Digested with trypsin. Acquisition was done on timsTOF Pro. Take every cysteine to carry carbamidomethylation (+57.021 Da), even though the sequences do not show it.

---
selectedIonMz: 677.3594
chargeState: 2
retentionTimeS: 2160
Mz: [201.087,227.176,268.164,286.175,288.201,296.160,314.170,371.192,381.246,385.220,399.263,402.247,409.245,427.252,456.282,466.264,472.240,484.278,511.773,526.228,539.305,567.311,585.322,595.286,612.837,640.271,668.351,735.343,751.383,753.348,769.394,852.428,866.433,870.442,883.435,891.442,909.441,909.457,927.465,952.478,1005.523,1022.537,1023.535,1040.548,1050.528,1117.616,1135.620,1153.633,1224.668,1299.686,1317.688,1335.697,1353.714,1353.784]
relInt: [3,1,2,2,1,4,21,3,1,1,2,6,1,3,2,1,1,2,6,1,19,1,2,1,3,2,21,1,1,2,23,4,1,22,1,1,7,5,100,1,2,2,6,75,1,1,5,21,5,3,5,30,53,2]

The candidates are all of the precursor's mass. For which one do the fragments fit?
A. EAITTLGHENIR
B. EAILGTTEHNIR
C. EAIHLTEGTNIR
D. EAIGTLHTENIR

B (EAILGTTEHNIR). b and y ions matched in the spectrum: 10 for A, 17 for B, 9 for C and 13 for D.

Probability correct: 99%
Fragment annotation:
288.201 → y2
402.247 → y3
539.305 → y4
668.351 → y5
769.394 → y6
870.442 → y7
927.465 → y8
1040.548 → y9
1153.633 → y10
1224.668 → y11
612.837 → y11++
201.087 → b2
314.170 → b3
427.252 → b4
484.278 → b5
585.322 → b6
952.478 → b9
385.220 → y3-NH3
751.383 → y6-H2O
852.428 → y7-H2O
909.457 → y8-H2O
1022.537 → y9-H2O
1023.535 → y9-NH3
511.773 → y9-H2O++
1135.620 → y10-H2O
296.160 → b3-H2O
409.245 → b4-H2O
466.264 → b5-H2O
567.311 → b6-H2O
286.175 → a3
399.263 → a4
456.282 → a5
1353.714 → p
227.176 → int. IL